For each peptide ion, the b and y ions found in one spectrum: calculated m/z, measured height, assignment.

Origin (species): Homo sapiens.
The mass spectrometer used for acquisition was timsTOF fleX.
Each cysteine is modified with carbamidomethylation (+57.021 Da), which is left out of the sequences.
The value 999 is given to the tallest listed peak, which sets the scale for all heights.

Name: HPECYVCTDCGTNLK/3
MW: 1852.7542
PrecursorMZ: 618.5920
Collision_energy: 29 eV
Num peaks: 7
786.3239 154 b6
810.3286 389 y13 2+
908.4142 367 y8
946.3546 169 b7
1047.4022 338 b8
1068.4448 999 y9
1167.5133 88 y10

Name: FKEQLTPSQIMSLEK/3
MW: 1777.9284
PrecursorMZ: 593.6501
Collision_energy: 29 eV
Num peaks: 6
816.4373 149 y14 2+
848.4546 405 y7
931.4883 580 b8
935.4866 999 y8
1032.5394 716 y9
1059.5470 621 b9

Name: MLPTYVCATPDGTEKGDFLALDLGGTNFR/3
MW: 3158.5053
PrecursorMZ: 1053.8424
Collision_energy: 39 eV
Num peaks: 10
879.4319 474 y8
936.4318 371 b8
955.9839 435 y18 2+
992.4450 999 b18 2+
992.5160 602 y9
1037.4795 768 b9
1062.0238 525 y20 2+
1063.5531 525 y10
1112.5476 397 y21 2+
1141.0476 295 b21 2+

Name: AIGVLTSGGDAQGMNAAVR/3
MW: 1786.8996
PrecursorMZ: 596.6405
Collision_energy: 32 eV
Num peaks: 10
661.3450 229 y6
718.3665 164 y7
802.3965 672 y17 2+
846.4250 786 y8
871.4520 360 b10
917.4622 393 y9
942.4891 360 b11
1032.4891 442 y10
1089.5106 524 y11
1127.5691 999 b13